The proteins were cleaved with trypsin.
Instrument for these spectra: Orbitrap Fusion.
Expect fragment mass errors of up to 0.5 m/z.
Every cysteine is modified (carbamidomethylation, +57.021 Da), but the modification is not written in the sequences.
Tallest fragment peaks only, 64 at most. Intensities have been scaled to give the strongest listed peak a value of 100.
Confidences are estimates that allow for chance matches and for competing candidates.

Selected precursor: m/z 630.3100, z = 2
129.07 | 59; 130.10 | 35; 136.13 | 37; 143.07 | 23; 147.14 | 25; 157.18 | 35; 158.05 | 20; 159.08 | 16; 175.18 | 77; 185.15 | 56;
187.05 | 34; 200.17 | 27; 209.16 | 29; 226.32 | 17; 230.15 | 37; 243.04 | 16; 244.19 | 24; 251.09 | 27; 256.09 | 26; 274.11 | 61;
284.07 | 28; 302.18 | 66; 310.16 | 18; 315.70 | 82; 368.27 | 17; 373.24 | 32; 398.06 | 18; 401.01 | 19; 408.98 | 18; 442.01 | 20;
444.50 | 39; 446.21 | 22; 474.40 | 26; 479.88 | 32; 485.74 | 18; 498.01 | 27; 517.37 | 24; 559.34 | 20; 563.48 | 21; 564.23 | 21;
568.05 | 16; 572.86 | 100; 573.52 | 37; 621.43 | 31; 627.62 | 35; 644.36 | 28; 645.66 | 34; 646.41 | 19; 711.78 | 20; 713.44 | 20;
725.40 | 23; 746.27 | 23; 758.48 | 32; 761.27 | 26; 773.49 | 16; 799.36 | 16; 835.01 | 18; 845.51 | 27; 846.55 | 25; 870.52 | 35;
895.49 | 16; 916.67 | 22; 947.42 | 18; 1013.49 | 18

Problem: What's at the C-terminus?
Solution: Arginine, R.

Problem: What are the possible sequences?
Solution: DWAAADAIRDR, confident, 99%

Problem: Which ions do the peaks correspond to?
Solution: {"y(10)++": 572.86, "y(5)++": 315.70, "y(1)": 175.18, "b(2)": 302.18, "a(2)": 274.11, "y(8)++ or b(4)": 444.50, "y(1)-H2O": 157.18, "y(9)++": 479.88, "b(3)": 373.24, "p-H2O++": 621.43, "b(2)-H2O": 284.07, "y(3)": 446.21, "y(4)": 559.34, "y(7)++": 408.98}

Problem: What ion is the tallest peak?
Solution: m/z 572.86 represents y(10)++, namely the last 10 residues (WAAADAIRDR), charge 2+.

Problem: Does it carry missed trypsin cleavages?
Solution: 1 missed, following R9.

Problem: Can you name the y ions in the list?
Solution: y1, y3, y4, y5, y7, y9 and y10.

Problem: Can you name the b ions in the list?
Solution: b2 and b3.